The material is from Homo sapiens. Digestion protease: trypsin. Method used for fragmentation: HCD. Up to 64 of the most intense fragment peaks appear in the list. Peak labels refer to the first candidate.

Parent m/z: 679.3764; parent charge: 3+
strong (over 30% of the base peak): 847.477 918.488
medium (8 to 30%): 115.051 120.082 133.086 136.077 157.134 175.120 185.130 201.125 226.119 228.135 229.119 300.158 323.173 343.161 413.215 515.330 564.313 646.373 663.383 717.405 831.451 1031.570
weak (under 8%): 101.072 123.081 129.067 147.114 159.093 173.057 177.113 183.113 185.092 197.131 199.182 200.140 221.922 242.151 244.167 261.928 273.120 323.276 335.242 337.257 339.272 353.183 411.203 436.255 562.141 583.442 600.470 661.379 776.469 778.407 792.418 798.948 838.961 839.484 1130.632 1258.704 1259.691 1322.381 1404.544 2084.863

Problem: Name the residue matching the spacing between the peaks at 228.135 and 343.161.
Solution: The match is aspartate (D): gap 115.026, residue mass 115.027.

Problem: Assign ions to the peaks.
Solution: 175.120 y1 +R | 515.330 y4 +NLL | 646.373 y5 +M | 717.405 y6 +A | 831.451 y7 +N | 918.488 y8 +S | 1031.570 y9 +I | 1130.632 y10 +V | 1258.704 y11 +Q | 798.948 y14++ +PQL | 847.477 y15++ +P | 115.051 b1 +[+43.0058]-A | 228.135 b2 +L | 343.161 b3 +D | 778.407 b7 | 838.961 y15-NH3++ | 200.140 a2 | 183.113 int IS-H2O | 201.125 int IS | 226.119 int PQ | 229.119 int LD | 242.151 int QL | 273.120 int SNA | 323.173 int PPQ | 436.255 int PPQL | 564.313 int PPQLQ | 663.383 int PPQLQV | 101.072 Q immonium

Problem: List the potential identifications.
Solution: [+43.0058]-ALDPPQLQVISNAMNLLR
Conf.: very high

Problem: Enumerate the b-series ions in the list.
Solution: b1, b2, b3 and b7.

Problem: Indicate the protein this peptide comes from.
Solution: ATP-dependent RNA helicase DHX29 (DHX29, Q7Z478), residues 1037 to 1054.